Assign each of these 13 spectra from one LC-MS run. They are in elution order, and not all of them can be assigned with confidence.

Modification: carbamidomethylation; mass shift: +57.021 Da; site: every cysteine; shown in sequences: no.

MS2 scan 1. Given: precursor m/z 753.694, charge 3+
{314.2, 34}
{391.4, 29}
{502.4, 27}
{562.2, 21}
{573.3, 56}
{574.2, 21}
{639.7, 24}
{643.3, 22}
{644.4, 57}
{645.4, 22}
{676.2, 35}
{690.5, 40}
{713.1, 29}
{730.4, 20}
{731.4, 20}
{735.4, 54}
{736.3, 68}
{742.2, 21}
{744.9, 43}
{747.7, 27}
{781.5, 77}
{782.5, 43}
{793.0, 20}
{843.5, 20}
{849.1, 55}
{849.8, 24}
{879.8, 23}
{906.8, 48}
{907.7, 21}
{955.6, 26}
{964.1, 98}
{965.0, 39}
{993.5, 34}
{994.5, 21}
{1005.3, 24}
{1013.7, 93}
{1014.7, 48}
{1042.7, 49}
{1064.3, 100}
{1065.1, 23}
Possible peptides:
* MTVDDNASFRQPDHAALVDR as its M+1 isotope	confident
Calculated mass: 2257.0546 Da
Identified fragments:
1064.3  y19++
964.1  y17++
1013.7  y18++
781.5  y7+
644.4  y6+
573.3  y5+
849.1  y15++
1042.7  b19++
906.8  y16++
782.5  y7+ iso1
676.2  b6+ or y18+++
993.5  y9+
314.2  b3-H2O+
391.4  y7++
713.1  y12++
502.4  y4+
639.7  y11++
645.4  y6+ iso1
643.3  y17+++
994.5  y9+ iso1
562.2  b5+
574.2  y5+ iso1
843.5  b15++
730.4  b13-H2O++ or b7-NH3+

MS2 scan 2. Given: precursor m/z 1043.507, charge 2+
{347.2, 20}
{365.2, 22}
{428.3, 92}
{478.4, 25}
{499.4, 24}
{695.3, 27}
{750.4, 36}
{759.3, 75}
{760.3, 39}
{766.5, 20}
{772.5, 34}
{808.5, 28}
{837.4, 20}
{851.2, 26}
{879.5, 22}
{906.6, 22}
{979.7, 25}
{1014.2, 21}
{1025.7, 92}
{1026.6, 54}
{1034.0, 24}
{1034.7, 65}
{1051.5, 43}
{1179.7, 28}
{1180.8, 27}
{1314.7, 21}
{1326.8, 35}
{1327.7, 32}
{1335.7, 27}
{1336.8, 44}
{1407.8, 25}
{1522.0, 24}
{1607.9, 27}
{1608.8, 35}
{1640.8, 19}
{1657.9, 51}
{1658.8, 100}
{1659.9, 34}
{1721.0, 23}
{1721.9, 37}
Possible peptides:
* HNIISNASCTTN[Deamidated]CLAPLAK	confident
Calculated mass: 2084.9983 Da
Identified fragments:
1658.8  b15+
428.3  y4+
1034.7  parent-H2O++
1336.8  y12+
1721.9  y16+
750.4  b7+
1608.8  y15+
772.5  y7+
1659.9  b15+ iso1
695.3  y13-H2O++
478.4  b4+
1407.8  y13+
1522.0  y14+
499.4  y5+
365.2  b3+
1314.7  b12+
837.4  b8+
347.2  b3-H2O+
1640.8  b15-H2O+

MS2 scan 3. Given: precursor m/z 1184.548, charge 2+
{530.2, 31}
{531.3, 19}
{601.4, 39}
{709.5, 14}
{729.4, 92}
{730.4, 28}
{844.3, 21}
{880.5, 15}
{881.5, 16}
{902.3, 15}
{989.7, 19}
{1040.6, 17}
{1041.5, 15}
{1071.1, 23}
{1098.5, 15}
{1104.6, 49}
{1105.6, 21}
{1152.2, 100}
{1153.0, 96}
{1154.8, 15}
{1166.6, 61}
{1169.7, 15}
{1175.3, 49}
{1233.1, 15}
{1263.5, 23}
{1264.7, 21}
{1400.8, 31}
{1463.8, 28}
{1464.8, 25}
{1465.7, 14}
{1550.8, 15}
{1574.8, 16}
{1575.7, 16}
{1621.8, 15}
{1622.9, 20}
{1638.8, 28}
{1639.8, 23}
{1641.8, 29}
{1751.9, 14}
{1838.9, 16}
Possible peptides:
* YPELNEASPFDM[Oxidation]IDKAPEER as its M+1 isotope	probable
* YPELN[Deamidated]EASPFDM[Oxidation]IDKAPEER	unlikely
Calculated mass: 2366.0736 Da
Identified fragments, assuming the first:
729.4  y6+
1104.6  y9+
1175.3  parent-H2O++
601.4  y5+
530.2  y4+
1463.8  y12+
730.4  y6+ iso1
1638.8  b14+
1464.8  y12+ iso1
1639.8  b14+ iso1
1263.5  b11+
1105.6  y9+ iso1
1264.7  b11+ iso1
844.3  y7+
989.7  y17++
1621.8  y14+
1550.8  y13+

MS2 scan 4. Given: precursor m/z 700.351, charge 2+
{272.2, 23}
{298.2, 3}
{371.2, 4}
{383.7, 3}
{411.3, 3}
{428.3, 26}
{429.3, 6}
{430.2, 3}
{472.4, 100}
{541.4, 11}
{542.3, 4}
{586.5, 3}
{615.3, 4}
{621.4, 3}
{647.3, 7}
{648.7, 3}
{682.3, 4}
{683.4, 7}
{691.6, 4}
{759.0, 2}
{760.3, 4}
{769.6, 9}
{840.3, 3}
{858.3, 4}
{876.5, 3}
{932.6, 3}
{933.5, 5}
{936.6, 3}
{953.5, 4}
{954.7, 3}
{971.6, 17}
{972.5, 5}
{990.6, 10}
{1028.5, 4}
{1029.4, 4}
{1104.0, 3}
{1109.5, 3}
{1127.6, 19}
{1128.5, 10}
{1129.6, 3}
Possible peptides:
* STDYYEVLGVPR as its M+1 isotope	confident
Calculated mass: 1397.6827 Da
Identified fragments:
428.3  y4+
272.2  y2+
1127.6  b10+
971.6  b8+
541.4  y5+
1128.5  b10+ iso1
769.6  y7+
429.3  y4+ iso1
972.5  b8+ iso1
371.2  y3+
953.5  b8-H2O+
542.3  y5+ iso1
858.3  b7+
1028.5  b9+
1109.5  b10-H2O+
932.6  y8+
411.3  y4-NH3+
840.3  b7-H2O+
954.7  b8-H2O+ iso1

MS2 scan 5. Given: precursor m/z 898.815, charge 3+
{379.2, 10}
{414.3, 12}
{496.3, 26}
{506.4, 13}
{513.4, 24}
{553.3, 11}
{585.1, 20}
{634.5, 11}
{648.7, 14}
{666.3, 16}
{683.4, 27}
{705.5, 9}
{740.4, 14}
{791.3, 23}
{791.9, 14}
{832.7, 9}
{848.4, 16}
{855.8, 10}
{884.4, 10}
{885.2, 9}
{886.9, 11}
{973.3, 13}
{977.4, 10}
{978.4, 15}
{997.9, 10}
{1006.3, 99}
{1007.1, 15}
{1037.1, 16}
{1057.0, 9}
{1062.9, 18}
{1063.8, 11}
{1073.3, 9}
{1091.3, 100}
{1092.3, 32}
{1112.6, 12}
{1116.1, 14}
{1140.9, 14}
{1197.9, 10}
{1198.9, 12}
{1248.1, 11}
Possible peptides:
* TVVNVGIGGSDLGPVM[Oxidation]AYEALKPYVK as its M+1 isotope	probable
Calculated mass: 2692.4146 Da
Identified fragments:
1091.3  y21++
1006.3  y19++
683.4  b7+ or b15++
496.3  b5-NH3+
513.4  b5+
791.3  y14++
1062.9  y20++
666.3  b7-NH3+
848.4  y15++
1140.9  y22++
740.4  b8+
506.4  y4+
1112.6  b12+
414.3  b4+
553.3  b6-NH3+
634.5  y5+
884.4  b10+
1197.9  y23++
977.4  y18++

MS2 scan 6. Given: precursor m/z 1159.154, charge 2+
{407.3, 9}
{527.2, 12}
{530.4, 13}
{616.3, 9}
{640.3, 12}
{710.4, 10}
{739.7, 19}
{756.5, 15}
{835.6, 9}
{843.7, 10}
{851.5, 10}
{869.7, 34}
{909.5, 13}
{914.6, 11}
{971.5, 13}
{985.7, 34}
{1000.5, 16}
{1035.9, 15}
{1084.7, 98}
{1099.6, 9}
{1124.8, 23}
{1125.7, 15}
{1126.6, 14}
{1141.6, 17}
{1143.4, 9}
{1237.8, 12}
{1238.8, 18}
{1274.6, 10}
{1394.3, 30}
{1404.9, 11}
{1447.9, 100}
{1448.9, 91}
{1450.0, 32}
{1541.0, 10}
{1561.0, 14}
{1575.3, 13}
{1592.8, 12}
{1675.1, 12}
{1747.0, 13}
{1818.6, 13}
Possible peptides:
* VEASLAANIPLLSQAVVLGEGHK as its M+1 isotope	probable
Calculated mass: 2315.2849 Da
Identified fragments:
1447.9  y14+
1448.9  y14+ iso1
869.7  b9+
1124.8  y11+
739.7  y7+
756.5  b8+
1125.7  y11+ iso1
1561.0  y15+
909.5  y9+
1675.1  y16+
640.3  y6+
1237.8  y12+
527.2  y5+
851.5  b9-H2O+

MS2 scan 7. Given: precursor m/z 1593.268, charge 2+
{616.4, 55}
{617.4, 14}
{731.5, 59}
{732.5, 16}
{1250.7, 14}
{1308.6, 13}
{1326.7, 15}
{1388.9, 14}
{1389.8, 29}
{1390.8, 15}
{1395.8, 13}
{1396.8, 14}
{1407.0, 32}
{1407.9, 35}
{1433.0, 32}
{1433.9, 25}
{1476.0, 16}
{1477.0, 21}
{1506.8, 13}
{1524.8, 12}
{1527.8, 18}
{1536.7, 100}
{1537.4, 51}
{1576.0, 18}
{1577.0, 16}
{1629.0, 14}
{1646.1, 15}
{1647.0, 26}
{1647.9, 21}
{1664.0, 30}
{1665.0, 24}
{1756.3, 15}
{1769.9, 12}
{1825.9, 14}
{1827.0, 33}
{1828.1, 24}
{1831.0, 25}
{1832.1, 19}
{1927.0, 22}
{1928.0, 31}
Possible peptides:
* LDAEFPLVVFQTGSGTQSNM[Oxidation]NTN[Deamidated]EVISNR	unlikely
* LDAEFPLVVFQTGSGTQSNM[Oxidation]N[Deamidated]TNEVISNR	unlikely
* LDAEFPLVVFQTGSGTQSNM[Oxidation]NTNEVISN[Deamidated]R	unlikely
* LDAEFPLVVFQTGSGTQSN[Deamidated]M[Oxidation]NTNEVISNR	unlikely
Identified fragments, assuming the first:
1536.7  y28++
1928.0  y18+ iso1
1389.8  a13+
1927.0  y18+
1527.8  y28-H2O++
1825.9  y17+
1308.6  y11+
1506.8  y13-NH3+
1395.8  y12+

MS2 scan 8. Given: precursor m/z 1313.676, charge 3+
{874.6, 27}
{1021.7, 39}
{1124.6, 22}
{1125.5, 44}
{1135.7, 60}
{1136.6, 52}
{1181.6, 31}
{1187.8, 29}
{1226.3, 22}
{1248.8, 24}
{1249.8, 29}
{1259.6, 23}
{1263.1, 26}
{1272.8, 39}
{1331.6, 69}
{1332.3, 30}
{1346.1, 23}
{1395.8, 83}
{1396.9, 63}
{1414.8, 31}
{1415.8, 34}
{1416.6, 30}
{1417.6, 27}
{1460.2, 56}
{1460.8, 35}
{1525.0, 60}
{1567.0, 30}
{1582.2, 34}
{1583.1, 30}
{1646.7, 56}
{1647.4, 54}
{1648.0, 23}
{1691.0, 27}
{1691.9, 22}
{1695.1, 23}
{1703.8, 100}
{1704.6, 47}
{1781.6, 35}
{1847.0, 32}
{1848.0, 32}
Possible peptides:
* TYLGVIEDESGLHYLRPETAQ[Deamidated]GIFINFQNVVTSAR	likely
* TYLGVIEDESGLHYLRPETAQGIFIN[Deamidated]FQNVVTSAR	unlikely
Identified fragments, assuming the first:
1703.8  b30++ or y30++
1395.8  y12+
1331.6  y23++
1396.9  y12+ iso1
1135.7  y10+
1525.0  y27++
1646.7  y29++
1460.2  y26++ or b26++
1136.6  y10+ iso1
1125.5  y20++
1021.7  y9+
1272.8  b23++
1781.6  y32++
1582.2  y28++
1415.8  b13+ iso1
1847.0  b16+
1848.0  b16+ iso1
1181.6  y21++
1414.8  b13+
1249.8  a12+ or b34-H2O+++
1187.8  b21++
1691.0  b15+
874.6  y8+
1263.1  y22++
1248.8  y11+
1346.1  b24++
1691.9  b15+ iso1

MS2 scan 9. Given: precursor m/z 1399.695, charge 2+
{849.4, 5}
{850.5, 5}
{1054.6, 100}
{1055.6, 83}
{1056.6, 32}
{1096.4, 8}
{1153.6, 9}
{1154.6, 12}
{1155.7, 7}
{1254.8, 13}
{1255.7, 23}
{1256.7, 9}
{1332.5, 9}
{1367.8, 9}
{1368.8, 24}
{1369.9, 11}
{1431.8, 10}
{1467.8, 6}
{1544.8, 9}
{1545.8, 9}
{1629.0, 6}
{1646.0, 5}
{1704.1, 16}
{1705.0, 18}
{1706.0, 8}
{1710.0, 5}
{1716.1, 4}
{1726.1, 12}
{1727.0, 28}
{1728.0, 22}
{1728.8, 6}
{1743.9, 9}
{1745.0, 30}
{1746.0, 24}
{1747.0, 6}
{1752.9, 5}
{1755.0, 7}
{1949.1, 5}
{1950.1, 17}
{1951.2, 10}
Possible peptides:
* DAEAYLGEPVTN[Deamidated]AVITVPAYFSDAQR	possible
* DAEAYLGEPVTNAVITVPAYFSDAQR as its M+1 isotope	unlikely
Identified fragments, assuming the first:
1054.6  y9+
1055.6  y9+ iso1
1745.0  b17+
1727.0  b17-H2O+
1746.0  b17+ iso1
1728.0  b17-H2O+ iso1
1950.1  y18+
1254.8  y11+
1431.8  b14+
1951.2  y18+ iso1
1544.8  b15+
1153.6  y10+
1545.8  b15+ iso1
1367.8  y12+
1629.0  b16-NH3+
849.4  b8+
1646.0  b16+

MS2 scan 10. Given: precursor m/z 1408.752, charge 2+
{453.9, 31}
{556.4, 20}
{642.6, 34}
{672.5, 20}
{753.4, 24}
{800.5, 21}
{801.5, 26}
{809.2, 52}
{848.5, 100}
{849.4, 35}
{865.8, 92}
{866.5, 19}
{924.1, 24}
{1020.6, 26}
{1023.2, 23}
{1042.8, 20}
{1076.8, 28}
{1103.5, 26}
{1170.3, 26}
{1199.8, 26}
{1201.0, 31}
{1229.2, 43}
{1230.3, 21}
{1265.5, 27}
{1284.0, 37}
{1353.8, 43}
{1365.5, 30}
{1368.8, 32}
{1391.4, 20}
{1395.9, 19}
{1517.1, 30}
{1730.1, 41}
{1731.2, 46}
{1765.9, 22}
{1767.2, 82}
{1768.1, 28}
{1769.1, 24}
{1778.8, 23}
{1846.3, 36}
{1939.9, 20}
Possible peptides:
* SAEEALAVAEDLGFPVLVRPSYVIGGR as its M+1 isotope	probable
Calculated mass: 2814.4916 Da
Identified fragments:
848.5  y8+
865.8  y16++
809.2  y15++
1731.2  y16+ iso1
1730.1  y16+
849.4  y8+ iso1
1076.8  b21++
1199.8  b12+ or y11-NH3+
1103.5  y10+
753.4  b8-H2O+
1023.2  y19++
672.5  b7+
1395.9  y13-NH3+

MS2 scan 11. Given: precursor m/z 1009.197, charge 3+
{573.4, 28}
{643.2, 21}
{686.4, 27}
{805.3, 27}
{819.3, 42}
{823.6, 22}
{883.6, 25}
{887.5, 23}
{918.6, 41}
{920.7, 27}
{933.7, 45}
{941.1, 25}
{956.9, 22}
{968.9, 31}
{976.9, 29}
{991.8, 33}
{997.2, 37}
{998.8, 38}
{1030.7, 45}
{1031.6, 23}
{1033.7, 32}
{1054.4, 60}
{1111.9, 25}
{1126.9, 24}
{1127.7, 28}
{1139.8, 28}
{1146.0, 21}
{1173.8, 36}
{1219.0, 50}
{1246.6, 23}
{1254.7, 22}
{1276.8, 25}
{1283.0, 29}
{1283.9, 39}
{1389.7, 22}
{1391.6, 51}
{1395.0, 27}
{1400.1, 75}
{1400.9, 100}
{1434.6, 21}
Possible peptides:
* ILFSGADTLLLDEPTNHLDADSIVWLR as its M+1 isotope	likely
* ILFSGADTLLLDEPTN[Deamidated]HLDADSIVWLR	unlikely
Identified fragments, assuming the first:
1400.1  y25++
1054.4  y18++
1219.0  y21++
933.7  y25+++
819.3  y14++
918.6  b9+
997.2  y17++
1033.7  b19++
1283.0  y23++
573.4  y4+
805.3  b8+
686.4  y5+ or b7-H2O+
883.6  y15++
941.1  y16++
1126.9  b21++

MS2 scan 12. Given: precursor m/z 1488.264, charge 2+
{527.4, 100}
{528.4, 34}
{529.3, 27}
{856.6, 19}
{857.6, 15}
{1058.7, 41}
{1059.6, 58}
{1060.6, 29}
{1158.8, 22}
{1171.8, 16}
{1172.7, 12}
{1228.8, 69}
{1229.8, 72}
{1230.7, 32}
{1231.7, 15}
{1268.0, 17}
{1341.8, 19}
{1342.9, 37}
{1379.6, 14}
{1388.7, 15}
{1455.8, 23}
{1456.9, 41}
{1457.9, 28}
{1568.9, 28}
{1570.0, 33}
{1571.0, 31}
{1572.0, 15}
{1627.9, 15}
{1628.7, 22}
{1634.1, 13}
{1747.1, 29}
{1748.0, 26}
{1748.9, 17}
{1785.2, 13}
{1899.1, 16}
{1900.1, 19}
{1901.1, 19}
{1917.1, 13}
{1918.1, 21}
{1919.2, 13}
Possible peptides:
* SGAIISMPGMMDTILN[Deamidated]LGISDETVPAIAR as its M+1 isotope	probable
Calculated mass: 2973.4861 Da
Identified fragments:
527.4  y5+
1228.8  y12+
1058.7  y10+
1456.9  y14+
528.4  y5+ iso1
1570.0  y15+
1571.0  y15+ iso1
1747.1  b17+
1457.9  y14+ iso1
1748.0  b17+ iso1
856.6  y8+
1341.8  y13+
1900.1  y18+ iso1
1171.8  y11+
1899.1  y18+
1917.1  b19+
1172.7  y11+ iso1

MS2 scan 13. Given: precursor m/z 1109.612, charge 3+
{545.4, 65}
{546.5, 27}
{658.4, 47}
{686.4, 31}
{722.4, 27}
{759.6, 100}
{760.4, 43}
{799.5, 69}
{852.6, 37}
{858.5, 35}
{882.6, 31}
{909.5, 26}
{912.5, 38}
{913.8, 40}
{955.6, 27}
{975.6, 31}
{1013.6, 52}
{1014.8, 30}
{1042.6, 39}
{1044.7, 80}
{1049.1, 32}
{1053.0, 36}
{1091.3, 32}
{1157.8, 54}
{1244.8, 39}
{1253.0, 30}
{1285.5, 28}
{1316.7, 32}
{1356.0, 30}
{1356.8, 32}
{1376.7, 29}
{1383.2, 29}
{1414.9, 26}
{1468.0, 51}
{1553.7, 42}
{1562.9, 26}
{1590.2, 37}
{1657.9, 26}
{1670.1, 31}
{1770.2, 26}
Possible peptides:
* AMLADIAILTGGQVISEEVGLSLDAVTLDLLGK as its M+1 isotope	probable
* AMLADIAILTGGQ[Deamidated]VISEEVGLSLDAVTLDLLGK	unlikely
Calculated mass: 3324.8102 Da
Identified fragments, assuming the first:
759.6  y7+
1044.7  y10+
799.5  b8+
545.4  y5+
1157.8  y11+
1013.6  b10+
658.4  y6+
760.4  y7+ iso1
1244.8  y12+
912.5  b9+
858.5  y8+
686.4  b7+
1014.8  b10+ iso1
546.5  y5+ iso1
1414.9  y14+

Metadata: Species of origin: Cutibacterium granulosum DSM 20700. Enzyme used for proteolysis: trypsin. Note that the data were acquired on Orbitrap Fusion Lumos with CID fragmentation. MS2 resolution: low (0.5 m/z tolerance).